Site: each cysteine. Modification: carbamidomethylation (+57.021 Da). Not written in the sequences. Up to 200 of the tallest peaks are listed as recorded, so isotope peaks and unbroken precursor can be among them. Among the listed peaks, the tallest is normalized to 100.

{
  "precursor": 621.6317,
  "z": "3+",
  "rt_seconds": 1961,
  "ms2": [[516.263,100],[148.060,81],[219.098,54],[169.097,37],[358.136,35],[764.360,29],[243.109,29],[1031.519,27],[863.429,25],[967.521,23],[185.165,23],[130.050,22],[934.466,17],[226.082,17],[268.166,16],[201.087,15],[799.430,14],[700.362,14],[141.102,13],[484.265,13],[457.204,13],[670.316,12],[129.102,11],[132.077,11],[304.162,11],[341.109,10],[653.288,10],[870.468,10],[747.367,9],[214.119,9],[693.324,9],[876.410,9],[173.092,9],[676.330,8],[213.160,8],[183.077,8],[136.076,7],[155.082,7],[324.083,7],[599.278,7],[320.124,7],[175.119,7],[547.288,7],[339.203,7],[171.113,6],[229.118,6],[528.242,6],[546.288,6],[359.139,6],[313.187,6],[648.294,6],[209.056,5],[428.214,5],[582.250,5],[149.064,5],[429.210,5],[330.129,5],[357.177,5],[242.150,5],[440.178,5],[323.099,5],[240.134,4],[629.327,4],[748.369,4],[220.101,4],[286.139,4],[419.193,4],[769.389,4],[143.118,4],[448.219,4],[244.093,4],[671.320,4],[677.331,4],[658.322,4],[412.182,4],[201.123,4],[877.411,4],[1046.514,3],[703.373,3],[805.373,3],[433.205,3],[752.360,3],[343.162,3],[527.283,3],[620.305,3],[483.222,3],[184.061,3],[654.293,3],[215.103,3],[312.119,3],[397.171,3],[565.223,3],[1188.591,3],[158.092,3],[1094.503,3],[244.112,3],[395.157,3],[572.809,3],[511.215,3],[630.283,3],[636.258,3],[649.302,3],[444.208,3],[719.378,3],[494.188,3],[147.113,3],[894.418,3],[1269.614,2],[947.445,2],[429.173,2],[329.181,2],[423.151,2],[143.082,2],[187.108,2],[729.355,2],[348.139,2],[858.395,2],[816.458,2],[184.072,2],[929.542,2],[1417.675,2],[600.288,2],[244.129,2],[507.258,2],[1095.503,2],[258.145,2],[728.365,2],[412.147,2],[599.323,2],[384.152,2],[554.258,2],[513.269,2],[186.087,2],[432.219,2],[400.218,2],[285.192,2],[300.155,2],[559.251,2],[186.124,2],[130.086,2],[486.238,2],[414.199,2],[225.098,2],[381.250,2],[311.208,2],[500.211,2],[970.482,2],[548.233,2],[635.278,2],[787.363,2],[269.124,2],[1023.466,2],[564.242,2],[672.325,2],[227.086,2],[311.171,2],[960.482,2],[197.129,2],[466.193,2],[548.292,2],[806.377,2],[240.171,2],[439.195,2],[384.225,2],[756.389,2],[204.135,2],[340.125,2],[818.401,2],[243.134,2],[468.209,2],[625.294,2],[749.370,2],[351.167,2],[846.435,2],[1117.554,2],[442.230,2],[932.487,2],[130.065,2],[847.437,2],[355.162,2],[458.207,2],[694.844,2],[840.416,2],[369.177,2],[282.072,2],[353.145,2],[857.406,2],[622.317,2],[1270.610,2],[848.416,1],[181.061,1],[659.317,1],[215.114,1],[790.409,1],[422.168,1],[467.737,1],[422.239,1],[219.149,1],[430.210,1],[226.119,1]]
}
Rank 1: NQDVAAAVAEKDGFVEAE
Certainty: confident
Calculated mass: 1861.8694 Da; Error: +2.1 ppm; Intensity explained: 38%; Backbone bonds with an ion: 13 of 17; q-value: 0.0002; Source protein: Small ribosomal subunit protein uS2 (rpsB, B6EK57); Species: Aliivibrio salmonicida; Precursor neutral mass: 1861.873 Da; Order taken from the database: N1-Q2, K11-G13, F14-V15
Peak labels: y1 +E 148.060 | y2 +A 219.098 | y3 +E 348.139 | y8 894.418 | y9 +E 1023.466 | y10 +A 1094.503 | b2 +NQ 243.109 | b3 +D 358.136 | b4 +V 457.204 | b5 +A 528.242 | b6 +A 599.278 | b7 +A 670.316 | b8 +V 769.389 | b9 +A 840.416 | b13 1269.614 | y1-H2O 130.050 | y2-H2O 201.087 | y3-H2O 330.129 | y8-H2O 876.410 | y13-H2O++ 659.317 | y14-H2O++ 694.844 | b2-H2O 225.098 | b2-NH3 226.082 | b3-H2O 340.125 | b3-NH3 341.109 | b4-H2O 439.195 | b4-NH3 440.178 | b5-NH3 511.215 | b6-NH3 582.250 | b7-NH3 653.288 | b8-NH3 752.360 | a2 215.114 | a4 429.210 | internal AAA 214.119 | internal VAA 242.150 | internal DVA 286.139 | internal VAE 300.155 | internal AEK-H2O 311.171 | internal VAAA 313.187 | internal DGF 320.124 | internal AEK 329.181 | internal QDV 343.162 | internal DVAA 357.177 | internal QDVA 414.199 | internal DGFV 419.193 | internal AEKD 444.208 | internal KDGF 448.219 | y1 isotope 149.064 | y2 isotope 220.101 | b2-NH3 isotope 227.086 | b2 isotope 244.112 | b3 isotope 359.139 | a4 isotope 430.210 | b4 isotope 458.207 | b7-NH3 isotope 654.293 | b7 isotope 671.320 | b7 2nd isotope 672.325 | y8-H2O isotope 877.411 | y10 isotope 1095.503 | b13 isotope 1270.610
Likely interfering peptide: VLPAVAM(+15.99)LEER/2 at m/z 622.34, with y1 175.119 | b2 213.160 | y2 304.162 | b4 381.250 | y3 433.205 | y4 546.288 | y5 693.324 | y6 764.360 | y7 863.429 | y8 934.466 | y9 1031.519

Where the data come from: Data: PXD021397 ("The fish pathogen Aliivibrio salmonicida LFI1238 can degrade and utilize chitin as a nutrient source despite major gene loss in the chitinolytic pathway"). Sample from Aliivibrio salmonicida LFI1238. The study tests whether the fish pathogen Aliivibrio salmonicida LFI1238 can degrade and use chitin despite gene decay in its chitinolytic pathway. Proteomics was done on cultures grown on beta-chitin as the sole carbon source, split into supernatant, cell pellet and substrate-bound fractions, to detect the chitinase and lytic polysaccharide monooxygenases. Peptides were generated by digestion with trypsin. Tandem mass spectra were obtained on Q Exactive by means of HCD fragmentation.